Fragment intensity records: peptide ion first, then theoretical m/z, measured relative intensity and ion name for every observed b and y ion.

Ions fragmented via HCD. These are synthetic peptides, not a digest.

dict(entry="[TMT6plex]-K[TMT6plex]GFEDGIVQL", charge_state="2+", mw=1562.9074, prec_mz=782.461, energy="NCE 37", mass_to_charge=[132.102, 260.160, 518.297, 546.808, 587.428, 603.350, 644.450, 652.884, 716.914, 791.518, 920.561, 1035.588, 1092.609, 1205.693, 1304.761], I=[3, 4, 73, 100, 7, 46, 2, 21, 6, 2, 2, 14, 19, 10, 2], assignment=["y1+", "y2+", "b5++", "b6++", "b1+", "b7++", "b2+", "b8++", "b9++", "b3+", "b4+", "b5+", "b6+", "b7+", "b8+"])

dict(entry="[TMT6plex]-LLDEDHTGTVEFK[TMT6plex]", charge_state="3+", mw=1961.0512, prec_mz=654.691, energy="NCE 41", mass_to_charge=[343.254, 376.276, 456.338, 476.750, 523.344, 527.274, 555.785, 571.365, 606.309, 652.387, 700.408, 751.455, 815.435, 852.503, 909.524, 952.494, 1010.572], I=[23, 30, 13, 17, 36, 5, 4, 45, 2, 30, 17, 13, 100, 6, 12, 2, 5], assignment=["b1+", "y1+", "b2+", "b6++", "y2+", "b7++", "b8++", "b3+", "b9++", "y3+", "b4+", "y4+", "b5+", "y5+", "y6+", "b6+", "y7+"])

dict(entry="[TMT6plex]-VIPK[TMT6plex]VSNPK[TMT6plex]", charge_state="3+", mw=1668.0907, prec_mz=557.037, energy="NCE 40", mass_to_charge=[237.168, 329.239, 376.276, 442.323, 448.820, 473.328, 498.355, 541.871, 565.869, 587.371, 598.892, 614.395, 647.418, 670.937, 674.403, 773.472, 1130.730, 1196.777, 1227.782], I=[3, 87, 40, 65, 14, 73, 8, 9, 4, 11, 22, 100, 2, 31, 28, 16, 2, 4, 7], assignment=["y2++", "b1+", "y1+", "b2+", "b4++", "y2+", "b5++", "b6++", "y6++", "y3+", "b7++", "y7++", "b8++", "y8++", "y4+", "y5+", "y6+", "b7+", "y7+"])

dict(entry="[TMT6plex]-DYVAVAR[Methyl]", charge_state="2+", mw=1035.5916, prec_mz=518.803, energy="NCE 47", mass_to_charge=[189.135, 260.172, 345.197, 359.240, 430.277, 508.260, 529.346, 607.329, 678.366, 692.409, 777.434], I=[100, 9, 56, 4, 10, 60, 6, 70, 59, 23, 5], assignment=["y1+", "y2+", "b1+", "y3+", "y4+", "b2+", "y5+", "b3+", "b4+", "y6+", "b5+"])

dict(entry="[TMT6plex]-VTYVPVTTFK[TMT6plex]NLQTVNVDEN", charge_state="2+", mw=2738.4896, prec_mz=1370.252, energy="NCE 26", mass_to_charge=[329.239, 430.286, 590.242, 593.350, 689.310, 692.418, 790.358, 797.984, 855.006, 888.539, 911.548, 918.416, 975.577, 989.587, 1024.547, 1026.101, 1075.635, 1132.656, 1182.191, 1237.703, 1239.704, 1304.225], I=[16, 8, 3, 21, 2, 100, 4, 4, 2, 8, 4, 3, 14, 3, 2, 10, 25, 6, 12, 1, 18, 8], assignment=["b1+", "b2+", "y5+", "b3+", "y6+", "b4+", "y7+", "b10++", "b11++", "b6+", "b12++", "y8+", "b13++", "b7+", "y16++", "b14++", "b15++", "b16++", "b17++", "b9+", "b18++", "b19++"])

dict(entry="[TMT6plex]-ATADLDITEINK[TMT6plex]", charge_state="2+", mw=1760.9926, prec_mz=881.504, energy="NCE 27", mass_to_charge=[301.207, 376.276, 402.255, 473.292, 490.319, 588.319, 603.403, 701.403, 732.445, 816.430, 833.493, 929.514, 946.577, 1030.562, 1061.604, 1159.604, 1174.688, 1272.688, 1289.715, 1360.752, 1386.731, 1461.800], I=[44, 34, 25, 27, 53, 100, 35, 21, 15, 73, 31, 22, 48, 9, 15, 15, 30, 11, 7, 4, 5, 7], assignment=["b1+", "y1+", "b2+", "b3+", "y2+", "b4+", "y3+", "b5+", "y4+", "b6+", "y5+", "b7+", "y6+", "b8+", "y7+", "b9+", "y8+", "b10+", "y9+", "y10+", "b11+", "y11+"])